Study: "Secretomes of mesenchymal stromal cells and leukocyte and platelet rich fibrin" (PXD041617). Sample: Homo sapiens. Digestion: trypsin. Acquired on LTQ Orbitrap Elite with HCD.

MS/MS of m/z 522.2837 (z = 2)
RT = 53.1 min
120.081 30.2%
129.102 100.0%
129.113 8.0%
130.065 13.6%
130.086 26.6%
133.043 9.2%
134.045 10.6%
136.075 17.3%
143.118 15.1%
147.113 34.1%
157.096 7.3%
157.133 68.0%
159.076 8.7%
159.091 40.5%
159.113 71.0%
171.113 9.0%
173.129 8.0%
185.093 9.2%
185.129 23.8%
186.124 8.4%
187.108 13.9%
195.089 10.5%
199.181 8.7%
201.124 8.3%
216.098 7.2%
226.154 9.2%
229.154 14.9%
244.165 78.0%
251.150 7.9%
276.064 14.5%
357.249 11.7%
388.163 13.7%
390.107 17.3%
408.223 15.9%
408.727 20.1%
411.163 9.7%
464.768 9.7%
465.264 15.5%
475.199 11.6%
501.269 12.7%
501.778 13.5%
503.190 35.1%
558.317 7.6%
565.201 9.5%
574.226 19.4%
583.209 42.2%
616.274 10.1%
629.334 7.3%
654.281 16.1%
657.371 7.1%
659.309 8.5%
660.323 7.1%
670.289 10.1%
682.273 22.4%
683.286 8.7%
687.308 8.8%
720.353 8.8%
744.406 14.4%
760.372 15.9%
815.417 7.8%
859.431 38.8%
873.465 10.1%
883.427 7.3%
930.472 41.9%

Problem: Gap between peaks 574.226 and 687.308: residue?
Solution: It works out to 113.082, which fits leucine or isoleucine (L/I) (residue mass 113.084).

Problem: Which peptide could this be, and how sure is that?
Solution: {"LADC(+57.02)NLLPK": "confident"}

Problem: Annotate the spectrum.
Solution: 129.102 = y1-H2O; 130.086 = y1-NH3; 133.043 = immonium C(cam); 147.113 = y1; 157.133 = a2; 185.129 = b2; 226.154 = y2-H2O; 244.165 = y2; 357.249 = y3; 388.163 = C(+57.02)NL internal; 390.107 = DC(+57.02)N internal; 503.190 = DC(+57.02)NL internal; 574.226 = b5; 670.289 = b6-NH3; 687.308 = b6; 744.406 = y6; 859.431 = y7; 930.472 = y8

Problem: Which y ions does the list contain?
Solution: y1, y2, y3, y6, y7 and y8.

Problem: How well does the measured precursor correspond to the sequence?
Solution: Expected m/z 522.2813; deviation +4.5 ppm.